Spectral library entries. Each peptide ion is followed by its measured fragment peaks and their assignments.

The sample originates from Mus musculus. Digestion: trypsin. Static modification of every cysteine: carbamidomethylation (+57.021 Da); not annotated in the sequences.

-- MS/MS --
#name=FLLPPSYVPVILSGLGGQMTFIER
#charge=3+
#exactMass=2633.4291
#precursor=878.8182
101.0711 5 [imm Q]
120.0810 20 [imm F]
136.0752 11 [imm Y]
143.1178 5
169.1334 5 [int. VP-CO]
175.1190 19 [y1]
197.1287 7 [int. VP]
227.1756 5 [int. LL]
233.1648 30 [a2]
240.1339 7
243.1078 4 [int. GGQ]
261.1593 54 [b2]
282.1445 4 [int. PPS]
304.1614 11 [y2]
310.2128 7 [int. PVI]
311.1709 4
333.2118 5
374.2431 11 [b3]
417.2523 9
445.2060 11 [int. PPSY]
461.2721 9
483.7857 6
507.7847 6
516.2829 11
541.2441 5
544.2762 40 [int. PPSYV]
560.3371 4
562.2136 5
564.3141 17 [y4]
606.7931 4
617.3634 17
633.2517 4
657.3585 7
665.3609 22 [y5]
705.3319 14
714.3317 10
730.4467 10
740.3975 24
761.8741 6
796.4008 22 [y6]
801.4891 9
804.4249 5
818.4406 6 [b7]
853.4803 35
917.5121 27 [b8]
924.4617 12 [y7]
964.5508 12
966.5721 15
981.4813 43 [y8]
1021.4787 6 [y9-NH3]
1038.5031 100 [y9]
1095.5916 14
1099.4949 13
1110.6132 6
1113.6355 20 [b10]
1131.1025 11 [y21 2+]
1151.5941 12 [y10]
1208.6106 25 [y11]
1212.5822 6
1226.7174 15 [b11]
1295.6471 28 [y12]
1408.7332 8 [y13]
1409.6807 8
1717.9342 10 [y16]
Confidence: 0.99

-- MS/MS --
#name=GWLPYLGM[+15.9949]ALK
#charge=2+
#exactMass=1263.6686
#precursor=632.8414
101.0713 7
102.0553 11
110.0716 9
120.0809 40
129.1022 60 [y1-H2O]
130.0650 11
132.0807 16
136.0756 13 [imm Y]
147.1129 6 [y1]
158.0922 7
175.1189 34
180.1015 7
187.0866 13
198.0866 5
200.1392 9
201.1225 5
216.1132 29 [a2]
228.1335 6
233.1287 14
233.1649 12
235.1074 43
244.1083 100 [b2]
261.1233 11
262.0854 12
263.1032 10
304.1613 12
373.1350 6
375.1684 5
391.1969 5
415.1931 10
432.2199 26
454.7489 25 [y8 2+]
472.2551 6
490.2642 12
528.2765 5
535.2926 12 [y5]
545.3039 90
584.3766 7 [y6-CH4SO]
585.2940 8
600.3028 9
605.2946 7
648.3763 15 [y6]
649.3111 6
658.3895 16
733.3548 6
734.3663 7
747.4446 8 [y7-CH4SO]
755.3985 6
762.3835 6
772.4300 36
811.4365 14 [y7]
838.4378 5
844.4958 46 [y8-CH4SO]
855.4688 23
856.4697 26
862.3901 17
863.3981 19
903.4501 6
908.4909 47 [y8]
919.4643 10
920.4670 11
975.4722 6
976.4702 6
1004.5746 7
Confidence: 0.99